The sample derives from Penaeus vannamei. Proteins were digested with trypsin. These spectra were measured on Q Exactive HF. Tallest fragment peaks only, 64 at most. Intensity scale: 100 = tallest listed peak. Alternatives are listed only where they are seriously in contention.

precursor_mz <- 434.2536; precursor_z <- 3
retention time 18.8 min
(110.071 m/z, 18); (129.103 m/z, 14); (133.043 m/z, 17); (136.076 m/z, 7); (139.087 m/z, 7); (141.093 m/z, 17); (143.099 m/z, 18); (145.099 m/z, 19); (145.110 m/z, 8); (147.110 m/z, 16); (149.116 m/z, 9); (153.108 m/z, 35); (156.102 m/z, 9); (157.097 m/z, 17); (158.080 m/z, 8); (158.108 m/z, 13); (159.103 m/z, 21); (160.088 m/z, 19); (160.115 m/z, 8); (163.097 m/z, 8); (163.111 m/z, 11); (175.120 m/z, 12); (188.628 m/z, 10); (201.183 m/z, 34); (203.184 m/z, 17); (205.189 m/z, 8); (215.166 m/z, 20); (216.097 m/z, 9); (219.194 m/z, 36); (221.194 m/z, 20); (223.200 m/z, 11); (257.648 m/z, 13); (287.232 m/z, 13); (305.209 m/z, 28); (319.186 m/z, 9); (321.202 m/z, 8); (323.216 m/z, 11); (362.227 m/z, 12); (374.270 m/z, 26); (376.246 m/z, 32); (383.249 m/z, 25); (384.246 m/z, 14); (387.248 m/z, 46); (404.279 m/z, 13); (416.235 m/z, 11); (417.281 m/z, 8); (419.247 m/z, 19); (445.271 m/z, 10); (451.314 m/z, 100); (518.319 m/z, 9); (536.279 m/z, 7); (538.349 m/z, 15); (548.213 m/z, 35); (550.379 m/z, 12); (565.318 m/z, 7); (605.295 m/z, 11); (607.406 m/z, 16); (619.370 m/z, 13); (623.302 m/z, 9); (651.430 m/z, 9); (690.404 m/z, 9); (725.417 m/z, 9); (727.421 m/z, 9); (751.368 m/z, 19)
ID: [iTRAQ8plex]-AC[Carbamidomethyl]SAGVK[iTRAQ8plex], near certain
Modified residues: an iTRAQ 8-plex tag on the N-terminus, carbamidomethylation on C2 and an iTRAQ 8-plex tag on K7; Error: -3.1 ppm; Share of listed intensity explained: 25%; Bonds covered: 6 of 6; Observed mass: 1299.739 Da; Order not fixed by the main ion series: none
Peak assignments: 133.043 Imm-C(cam); 216.097 int. SAG; 305.209 whole tag; 376.246 b1; 451.314 y1; 536.279 b2; 550.379 y2; 605.295 b3-H2O; 607.406 y3; 623.302 b3; 751.368 b5